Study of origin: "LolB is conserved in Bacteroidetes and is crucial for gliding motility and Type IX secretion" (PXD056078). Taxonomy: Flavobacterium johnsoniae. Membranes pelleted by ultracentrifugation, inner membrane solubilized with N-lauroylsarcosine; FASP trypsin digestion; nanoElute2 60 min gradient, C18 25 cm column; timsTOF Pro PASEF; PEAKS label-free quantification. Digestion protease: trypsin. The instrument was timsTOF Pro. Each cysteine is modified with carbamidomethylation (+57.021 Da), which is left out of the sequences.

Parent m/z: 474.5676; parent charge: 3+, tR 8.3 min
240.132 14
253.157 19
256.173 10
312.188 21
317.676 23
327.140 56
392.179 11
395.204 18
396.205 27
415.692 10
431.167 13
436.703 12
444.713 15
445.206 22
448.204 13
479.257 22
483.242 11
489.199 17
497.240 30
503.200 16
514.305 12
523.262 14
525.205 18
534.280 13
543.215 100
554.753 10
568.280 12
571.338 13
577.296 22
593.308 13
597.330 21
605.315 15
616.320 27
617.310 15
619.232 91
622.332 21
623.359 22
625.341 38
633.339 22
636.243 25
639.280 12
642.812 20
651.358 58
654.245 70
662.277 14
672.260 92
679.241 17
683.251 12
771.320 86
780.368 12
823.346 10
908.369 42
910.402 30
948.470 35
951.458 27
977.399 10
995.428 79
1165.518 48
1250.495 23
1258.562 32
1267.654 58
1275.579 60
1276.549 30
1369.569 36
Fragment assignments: 240.132 b2-NH3; 327.140 y4; 395.204 GISH internal; 489.199 y10-H2O++; 514.305 b5; 525.205 y6-H2O; 543.215 y6; 554.753 y11++; 568.280 b11-NH3++; 623.359 a6; 633.339 b6-H2O; 651.358 b6; 654.245 y7-H2O; 672.260 y7; 771.320 y8; 908.369 y9; 977.399 y10-H2O; 995.428 y10; 1165.518 y12; 1275.579 y13-H2O; 1276.549 y13-NH3
Suggested sequence: KQGISHVESEGGGH
Probability: 99%
Close rivals: n/a
Modified residues: none
Molecular formula: C58H92N20O22
Monoisotopic mass: 1420.6695 Da
Mass error: +8.1 ppm
Bonds covered: 8 of 13
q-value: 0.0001
Protein match: MFS transporter, FHS family, L-fucose permease (SAMN05444388_10234, A0A1M6XT79)
Observed mass: 1420.681 Da
Order not fixed by the main ion series: K1-Q2, S9-E10, G11-H14